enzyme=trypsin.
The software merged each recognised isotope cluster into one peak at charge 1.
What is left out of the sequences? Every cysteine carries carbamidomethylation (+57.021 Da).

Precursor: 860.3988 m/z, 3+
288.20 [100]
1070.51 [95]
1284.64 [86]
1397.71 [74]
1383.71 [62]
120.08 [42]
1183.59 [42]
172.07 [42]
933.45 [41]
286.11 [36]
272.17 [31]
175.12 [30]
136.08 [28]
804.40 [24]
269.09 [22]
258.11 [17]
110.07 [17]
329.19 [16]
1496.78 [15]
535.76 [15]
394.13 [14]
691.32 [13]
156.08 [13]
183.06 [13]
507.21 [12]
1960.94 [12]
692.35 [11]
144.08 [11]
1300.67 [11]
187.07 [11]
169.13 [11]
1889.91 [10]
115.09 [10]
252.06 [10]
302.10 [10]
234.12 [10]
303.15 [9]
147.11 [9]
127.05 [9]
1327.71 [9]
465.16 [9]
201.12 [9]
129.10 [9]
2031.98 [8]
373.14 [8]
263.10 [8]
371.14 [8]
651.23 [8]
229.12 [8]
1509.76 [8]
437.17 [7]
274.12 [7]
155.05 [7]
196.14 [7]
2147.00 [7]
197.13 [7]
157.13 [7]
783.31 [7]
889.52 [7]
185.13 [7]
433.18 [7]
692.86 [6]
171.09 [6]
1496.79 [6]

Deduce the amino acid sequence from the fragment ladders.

Precursor m/z 860.3988, charge 3+, neutral mass 2578.175 Da.

y series read C-terminus first; origin at water plus a proton (19.018):
y1 175.12: +156.10 = R
y2 288.20: +113.08 = L/I
y(n) 691.32: +403.12 = a stretch of undetermined residues
y(n) 804.40: +113.08 = L/I
y(n) 933.45: +129.05 = E
y(n) 1070.51: +137.06 = H
y(n) 1183.59: +113.08 = L/I
y(n) 1284.64: +101.05 = T
y(n) 1383.71: +99.07 = V
y(n) 1496.79: +113.08 = L/I
y(n) 1889.91: +393.12 = a stretch of undetermined residues
y(n) 1960.94: +71.03 = A
y(n) 2031.98: +71.04 = A
y(n) 2147.00: +115.02 = D
Between the last y ion and the whole peptide (MH+): 432.18 = a stretch of undetermined residues

b-ion series, N-terminus onward, starting at 1.007 (a proton):
b2 172.07: +171.06 = a gap (could be G + N, in either order)
b3 286.11: +114.04 = N
b4 433.18: +147.07 = F

Result: [171.06]NFDAA[393.12]LVTLHEL[403.12]LR, incomplete where a mass is shown. L is written for L/I.

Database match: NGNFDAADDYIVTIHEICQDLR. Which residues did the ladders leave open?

NG accounts for the 171.06 gap (calc. 171.064).
DDY accounts for the 393.12 gap (calc. 393.117).
C[Carbamidomethyl]QD accounts for the 403.12 gap (calc. 403.116).
The whole peptide comes to 2578.176 Da, against 2578.175 measured.

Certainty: secure, 99%
Marked peaks: 110.07 immonium H, 120.08 immonium F, 136.08 immonium Y, 144.08 a(2), 155.05 b(2)-NH3, 172.07 b(2), 175.12 y(1), 187.07 int(DA), 201.12 int(VT), 229.12 int(DL), 258.11 int(DAA), 263.10 int(FD), 269.09 b(3)-NH3, 274.12 int(IC), 286.11 b(3), 288.20 y(2), 302.10 int(ADD), 373.14 int(DAAD), 394.13 int(DDY), 433.18 b(4), 465.16 int(ADDY), 507.21 int(DDYI), 535.76 y(8)²⁺, 691.32 y(5), 804.40 y(6), 933.45 y(7), 1070.51 y(8), 1183.59 y(9), 1284.64 y(10), 1383.71 y(11), 1496.79 y(12), 1889.91 y(15), 1960.94 y(16), 2031.98 y(17), 2147.00 y(18)